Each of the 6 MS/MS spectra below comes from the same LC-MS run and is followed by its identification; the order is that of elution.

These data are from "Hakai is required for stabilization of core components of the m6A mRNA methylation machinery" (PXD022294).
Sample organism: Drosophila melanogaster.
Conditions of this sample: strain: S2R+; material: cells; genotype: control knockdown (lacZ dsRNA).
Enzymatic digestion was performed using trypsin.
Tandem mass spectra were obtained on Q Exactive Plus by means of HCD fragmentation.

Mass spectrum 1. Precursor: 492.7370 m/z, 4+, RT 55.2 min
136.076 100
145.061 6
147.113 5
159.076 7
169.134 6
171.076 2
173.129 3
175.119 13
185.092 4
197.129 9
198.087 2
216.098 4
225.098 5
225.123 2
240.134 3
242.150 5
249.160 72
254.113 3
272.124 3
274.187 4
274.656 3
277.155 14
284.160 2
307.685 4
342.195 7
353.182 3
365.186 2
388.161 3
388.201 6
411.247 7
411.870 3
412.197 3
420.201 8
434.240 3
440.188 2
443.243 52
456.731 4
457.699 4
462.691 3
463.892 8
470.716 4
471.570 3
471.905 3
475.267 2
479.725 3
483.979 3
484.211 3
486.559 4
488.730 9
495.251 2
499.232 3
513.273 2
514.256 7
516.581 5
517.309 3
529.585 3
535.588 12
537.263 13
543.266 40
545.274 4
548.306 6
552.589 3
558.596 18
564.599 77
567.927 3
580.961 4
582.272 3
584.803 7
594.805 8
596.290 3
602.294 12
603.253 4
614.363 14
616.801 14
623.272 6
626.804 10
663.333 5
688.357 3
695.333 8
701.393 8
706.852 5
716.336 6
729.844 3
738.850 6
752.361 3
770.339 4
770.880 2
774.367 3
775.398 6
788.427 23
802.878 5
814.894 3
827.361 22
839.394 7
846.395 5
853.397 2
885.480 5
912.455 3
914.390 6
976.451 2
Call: YLSGASHYIHSGM[Oxidation]HHVR (confidence 99%)
Precursor mass error: -1.6 ppm; Intensity explained: 55%; Measured neutral mass: 1966.919 Da
Fragment annotation:
136.08 → imm(Y)
145.06 → internal SG
159.08 → internal AS
175.12 → y1
198.09 → internal SGA-H2O
216.10 → internal SGA
225.10 → internal SH
249.16 → a2
274.19 → y2
274.66 → y4^2
277.16 → b2
388.16 → internal SHY
388.20 → y7-CH4SO^2
411.25 → y3
420.20 → y7^2
456.73 → y8-CH4SO^2
463.89 → y11^3
479.73 → y8-H2O^2
488.73 → y8^2
513.27 → y9-CH4SO^2
516.58 → y13^3
535.59 → y14^3
545.27 → y9^2
548.31 → y4
564.60 → y15^3
594.81 → y10-CH4SO^2
602.29 → y16^3
626.80 → y10^2
706.85 → y12-CH4SO^2
716.34 → b7
729.84 → y12-H2O^2
738.85 → y12^2
752.36 → y6
770.34 → b14-H2O^2
770.88 → y14-CH4SO^2
774.37 → y13^2
775.40 → y7-CH4SO
802.88 → y14^2
839.39 → y7
846.40 → y15^2
912.46 → y8-CH4SO
976.45 → y8

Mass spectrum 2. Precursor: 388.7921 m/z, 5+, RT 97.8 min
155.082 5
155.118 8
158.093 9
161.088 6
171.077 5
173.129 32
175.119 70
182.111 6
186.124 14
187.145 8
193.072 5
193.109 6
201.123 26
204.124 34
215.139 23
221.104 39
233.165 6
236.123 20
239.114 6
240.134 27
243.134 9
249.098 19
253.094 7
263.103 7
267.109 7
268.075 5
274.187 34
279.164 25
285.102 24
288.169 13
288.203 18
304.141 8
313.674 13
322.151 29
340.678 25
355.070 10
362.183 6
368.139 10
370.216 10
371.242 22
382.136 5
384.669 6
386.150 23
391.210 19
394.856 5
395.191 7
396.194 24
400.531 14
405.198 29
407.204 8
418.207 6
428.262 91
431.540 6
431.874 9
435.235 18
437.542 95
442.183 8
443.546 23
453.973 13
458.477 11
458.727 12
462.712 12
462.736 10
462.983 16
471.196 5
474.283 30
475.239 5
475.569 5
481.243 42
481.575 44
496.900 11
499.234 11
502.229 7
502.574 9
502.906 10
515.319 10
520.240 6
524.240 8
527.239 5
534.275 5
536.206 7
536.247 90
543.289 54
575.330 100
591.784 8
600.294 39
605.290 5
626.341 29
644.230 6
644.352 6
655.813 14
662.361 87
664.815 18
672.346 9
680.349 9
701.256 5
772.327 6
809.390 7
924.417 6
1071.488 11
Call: M[Oxidation]HTLLEKFDEHDGPVR (confidence 99%)
Precursor mass error: -0.9 ppm; Intensity explained: 52%; Organism: Drosophila melanogaster; Measured neutral mass: 1938.924 Da
Fragment annotation:
155.08 → internal GP
158.09 → y1-NH3
175.12 → y1
186.12 → y3^2
187.15 → internal TL-CO
215.14 → internal TL
221.10 → b2-CH4SO
239.11 → internal HT
243.13 → internal LE
249.10 → internal EH-H2O
253.09 → internal HD
263.10 → internal FD
267.11 → internal EH
274.19 → y2
285.10 → b2
322.15 → b3-CH4SO
340.68 → y6^2
368.14 → b3-H2O
371.24 → y3
382.14 → internal DEH
386.15 → b3
396.19 → y7-H2O^2
400.53 → y10^3
405.20 → y7^2
428.26 → y4
435.24 → b7^2
443.55 → y11^3
462.71 → y8^2
481.24 → y12^3
481.58 → y12^3 iso1
499.23 → b4
520.24 → internal EKFD
527.24 → y9-H2O^2
536.25 → y9^2
543.29 → y5
591.78 → y10-NH3^2
600.29 → y10^2
655.81 → y11-H2O^2
664.82 → y11^2
680.35 → y6
809.39 → y7
924.42 → y8
1071.49 → y9

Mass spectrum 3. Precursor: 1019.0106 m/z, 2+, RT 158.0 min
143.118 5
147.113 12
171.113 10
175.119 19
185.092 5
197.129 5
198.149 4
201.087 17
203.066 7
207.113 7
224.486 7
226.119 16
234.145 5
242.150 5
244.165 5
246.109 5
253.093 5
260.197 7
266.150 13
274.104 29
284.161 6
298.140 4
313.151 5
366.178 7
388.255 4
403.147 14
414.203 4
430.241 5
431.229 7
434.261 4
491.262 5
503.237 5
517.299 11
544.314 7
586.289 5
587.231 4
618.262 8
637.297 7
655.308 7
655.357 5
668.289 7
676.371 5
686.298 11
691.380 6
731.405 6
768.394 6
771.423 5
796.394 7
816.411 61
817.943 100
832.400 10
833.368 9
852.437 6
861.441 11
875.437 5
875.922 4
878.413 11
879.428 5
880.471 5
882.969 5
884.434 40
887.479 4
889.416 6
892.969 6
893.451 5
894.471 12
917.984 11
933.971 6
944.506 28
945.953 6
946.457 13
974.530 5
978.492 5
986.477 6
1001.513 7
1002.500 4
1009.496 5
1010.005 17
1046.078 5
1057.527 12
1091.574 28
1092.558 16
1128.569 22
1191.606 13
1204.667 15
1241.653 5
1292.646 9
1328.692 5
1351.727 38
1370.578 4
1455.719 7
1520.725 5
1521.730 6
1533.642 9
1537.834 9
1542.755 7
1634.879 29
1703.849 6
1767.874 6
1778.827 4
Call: HDLHDFINALGSNQSLQK (confidence 85%); or HDLHDFINALGSNQSQLK (confidence 5%)
Precursor mass error: -0.4 ppm; Intensity explained: 10%; Measured neutral mass: 2036.007 Da
Fragment annotation for the leading candidate:
147.11 → y1
253.09 → b2
366.18 → b3
388.26 → y3
503.24 → b4
618.26 → b5
861.44 → y8
878.41 → b7
892.97 → y16^2
945.95 → b17^2
946.46 → b17^2 iso1
974.53 → y9
1010.01 → parent-H2O^2

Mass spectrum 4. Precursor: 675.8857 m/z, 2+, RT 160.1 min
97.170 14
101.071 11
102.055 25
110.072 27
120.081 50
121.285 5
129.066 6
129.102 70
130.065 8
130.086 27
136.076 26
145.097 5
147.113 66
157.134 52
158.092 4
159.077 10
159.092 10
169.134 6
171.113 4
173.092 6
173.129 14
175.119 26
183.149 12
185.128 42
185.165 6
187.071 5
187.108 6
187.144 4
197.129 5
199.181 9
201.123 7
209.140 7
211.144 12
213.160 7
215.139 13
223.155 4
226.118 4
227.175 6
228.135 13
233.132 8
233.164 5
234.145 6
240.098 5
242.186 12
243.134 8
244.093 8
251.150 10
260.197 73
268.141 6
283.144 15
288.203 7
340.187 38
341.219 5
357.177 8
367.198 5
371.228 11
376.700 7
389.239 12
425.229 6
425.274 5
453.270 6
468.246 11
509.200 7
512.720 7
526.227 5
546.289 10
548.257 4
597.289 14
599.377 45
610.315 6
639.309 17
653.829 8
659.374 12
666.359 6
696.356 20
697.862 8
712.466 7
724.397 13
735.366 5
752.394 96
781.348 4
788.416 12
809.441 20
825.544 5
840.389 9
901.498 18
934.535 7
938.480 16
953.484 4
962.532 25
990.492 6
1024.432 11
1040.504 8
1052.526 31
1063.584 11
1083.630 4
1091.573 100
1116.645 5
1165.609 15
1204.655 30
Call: [Gln->pyro-Glu]-QREEIIPLELK (confidence 99%)
Precursor mass error: +1.0 ppm; Intensity explained: 49%; Measured neutral mass: 1349.757 Da
Fragment annotation:
101.07 → imm(Q)
102.06 → imm(E)
129.10 → y1-H2O
130.09 → y1-NH3
147.11 → y1
242.19 → y2-H2O
260.20 → y2
268.14 → b2
340.19 → internal PLE
371.23 → y3-H2O
376.70 → b6^2
389.24 → y3
425.23 → b7^2
453.27 → internal EIIP
509.20 → b4-NH3
526.23 → b4
546.29 → b9^2
599.38 → y5
639.31 → b5
712.47 → y6
724.40 → a6
735.37 → b6-NH3
752.39 → b6
825.54 → y7
934.54 → a8
962.53 → b8
1063.58 → a9
1083.63 → y9
1091.57 → b9
1204.66 → b10

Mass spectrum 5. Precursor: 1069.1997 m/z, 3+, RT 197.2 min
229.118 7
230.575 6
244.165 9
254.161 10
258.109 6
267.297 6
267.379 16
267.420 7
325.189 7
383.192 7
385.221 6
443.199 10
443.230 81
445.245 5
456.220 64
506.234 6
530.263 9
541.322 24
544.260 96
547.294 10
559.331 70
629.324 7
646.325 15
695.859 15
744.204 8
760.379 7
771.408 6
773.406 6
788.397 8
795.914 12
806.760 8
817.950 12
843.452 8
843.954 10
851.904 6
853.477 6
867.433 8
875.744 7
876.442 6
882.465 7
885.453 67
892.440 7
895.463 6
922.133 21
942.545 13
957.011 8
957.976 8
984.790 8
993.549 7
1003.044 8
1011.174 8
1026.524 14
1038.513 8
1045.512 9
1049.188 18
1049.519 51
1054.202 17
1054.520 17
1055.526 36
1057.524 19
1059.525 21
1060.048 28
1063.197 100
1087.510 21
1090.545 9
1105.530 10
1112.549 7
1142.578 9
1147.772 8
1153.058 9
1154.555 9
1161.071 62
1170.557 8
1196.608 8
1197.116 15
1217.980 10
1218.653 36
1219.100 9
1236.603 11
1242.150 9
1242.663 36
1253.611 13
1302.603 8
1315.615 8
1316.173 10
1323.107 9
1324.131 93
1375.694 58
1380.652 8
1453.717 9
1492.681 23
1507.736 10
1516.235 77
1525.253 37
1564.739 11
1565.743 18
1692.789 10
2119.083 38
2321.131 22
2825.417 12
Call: RPSDTQELVQHVLSLATQDSDNPDLRDR (confidence 99%)
Precursor mass error: +0.4 ppm; Intensity explained: 60%; Organism: Drosophila melanogaster; Measured neutral mass: 3204.577 Da
Fragment annotation:
229.12 → internal DL
254.16 → b2
258.11 → internal QE
385.22 → internal DLR
443.23 → y7^2
456.22 → b4
541.32 → y4-H2O
544.26 → y9^2
559.33 → y4
646.33 → b11^2
695.86 → b12^2
771.41 → y6
795.91 → b14^2
843.45 → b15-H2O^2
843.95 → b15-NH3^2
851.90 → y15^2
867.43 → y7-H2O
885.45 → y7
957.98 → y17^2
1026.52 → b9
1060.05 → b19^2
1063.20 → parent-H2O^3
1087.51 → y9
1090.55 → y19^2
1161.07 → b21^2
1196.61 → y21^2
1197.12 → y21^2 iso1
1315.62 → b24-NH3^2
1316.17 → y23-H2O^2
1324.13 → b24^2
1375.69 → y24^2
1507.74 → b27-NH3^2
1516.24 → b27^2
1525.25 → y27^2
2119.08 → b19
2321.13 → b21

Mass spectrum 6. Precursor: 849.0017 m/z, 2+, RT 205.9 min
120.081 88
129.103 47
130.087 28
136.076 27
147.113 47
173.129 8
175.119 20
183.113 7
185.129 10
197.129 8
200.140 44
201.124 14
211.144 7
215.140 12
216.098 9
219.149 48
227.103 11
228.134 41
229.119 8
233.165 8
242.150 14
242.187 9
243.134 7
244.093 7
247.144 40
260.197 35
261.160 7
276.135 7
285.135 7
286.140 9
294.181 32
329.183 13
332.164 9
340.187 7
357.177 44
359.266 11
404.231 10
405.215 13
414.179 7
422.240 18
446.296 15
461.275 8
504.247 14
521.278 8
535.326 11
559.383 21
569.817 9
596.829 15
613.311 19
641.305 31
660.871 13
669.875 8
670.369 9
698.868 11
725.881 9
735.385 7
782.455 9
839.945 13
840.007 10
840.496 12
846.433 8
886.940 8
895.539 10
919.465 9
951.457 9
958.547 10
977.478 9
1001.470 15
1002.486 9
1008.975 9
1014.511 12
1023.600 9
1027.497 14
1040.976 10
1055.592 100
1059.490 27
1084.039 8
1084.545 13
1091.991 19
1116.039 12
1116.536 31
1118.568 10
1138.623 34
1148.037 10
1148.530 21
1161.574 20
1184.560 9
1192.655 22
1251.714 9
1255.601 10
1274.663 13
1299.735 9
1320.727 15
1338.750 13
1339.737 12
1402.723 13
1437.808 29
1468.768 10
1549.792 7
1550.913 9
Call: LRDLVNALQDLSVLK (confidence 98%)
Precursor mass error: +0.3 ppm; Intensity explained: 24%; Organism: Drosophila melanogaster; Measured neutral mass: 1695.989 Da
Fragment annotation:
129.10 → y1-H2O
130.09 → y1-NH3
147.11 → y1
242.19 → y2-H2O
260.20 → y2
359.27 → y3
446.30 → y4
559.38 → y5
569.82 → b10^2
660.87 → b12-H2O^2
669.88 → b12^2
782.46 → b7
840.01 → parent-H2O^2
840.50 → parent-NH3^2
895.54 → b8
1023.60 → b9
1138.62 → b10
1251.71 → b11
1320.73 → b12-H2O
1338.75 → b12
1437.81 → b13
1550.91 → b14
Probably mixed in: NIEFHPYLFIQFK [z=2] - b2 228.13, y2 294.18, b3 357.18, y3 422.24, b4 504.25, y4 535.33, b5 641.31, y7 958.55, b8 1014.51, y8 1055.59, b9 1161.57, y9 1192.66, b10 1274.66, b11 1402.72, y11 1468.77, b12 1549.79